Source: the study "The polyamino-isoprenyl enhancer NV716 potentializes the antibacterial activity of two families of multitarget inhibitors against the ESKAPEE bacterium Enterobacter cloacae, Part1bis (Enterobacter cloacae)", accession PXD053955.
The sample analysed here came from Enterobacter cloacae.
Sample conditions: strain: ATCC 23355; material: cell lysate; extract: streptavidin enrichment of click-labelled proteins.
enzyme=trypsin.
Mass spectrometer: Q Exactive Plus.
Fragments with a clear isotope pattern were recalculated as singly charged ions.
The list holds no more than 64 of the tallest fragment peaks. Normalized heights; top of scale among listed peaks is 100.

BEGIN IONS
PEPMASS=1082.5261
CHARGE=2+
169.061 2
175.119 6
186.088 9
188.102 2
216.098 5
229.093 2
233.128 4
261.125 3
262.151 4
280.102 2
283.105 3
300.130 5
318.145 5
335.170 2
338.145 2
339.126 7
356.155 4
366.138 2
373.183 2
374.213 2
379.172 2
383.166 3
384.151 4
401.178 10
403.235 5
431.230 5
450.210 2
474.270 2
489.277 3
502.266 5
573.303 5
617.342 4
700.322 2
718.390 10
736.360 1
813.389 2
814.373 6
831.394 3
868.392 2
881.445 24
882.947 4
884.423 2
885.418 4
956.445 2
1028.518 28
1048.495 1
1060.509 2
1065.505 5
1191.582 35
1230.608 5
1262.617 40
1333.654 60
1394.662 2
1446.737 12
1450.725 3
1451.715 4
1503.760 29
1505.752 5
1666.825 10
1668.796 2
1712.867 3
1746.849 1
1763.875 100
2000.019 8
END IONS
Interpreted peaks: 175.119: y1, 262.151: y2, 489.277: y4, 617.342: y5, 718.390: y6, 881.445: y7, 1028.518: y8, 1191.582: y9, 1262.617: y10, 1333.654: y11, 1446.737: y12, 1503.760: y13, 1666.825: y14, 1763.875: y15, 186.088: b2, 300.130: b3, 401.178: b4, 831.394: b8, 1746.849: y15-NH3, 169.061: b2-NH3, 283.105: b3-NH3, 383.166: b4-H2O, 384.151: b4-NH3, 813.389: b8-H2O, 814.373: b8-NH3, 884.423: b9-H2O, 885.418: b9-NH3, 956.445: b10-NH3, 373.183: a4, 188.102: int(NT-CO), 216.098: int(NT), 229.093: int(NN), 233.128: int(PY-CO), 261.125: int(PY), 318.145: int(PYG), 431.230: int(PYGL), 502.266: int(PYGLA), 573.303: int(PYGLAA)
Candidates, best first: {"ANNTPYGLAAYFYTQNLSR": 0.99}
PTMs: none; Formula: C98H142N26O30; Theoretical neutral mass: 2163.0385 Da; Precursor mass error: -0.4 ppm; Bonds covered: 16 of 18; Precursor neutral mass: 2163.038 Da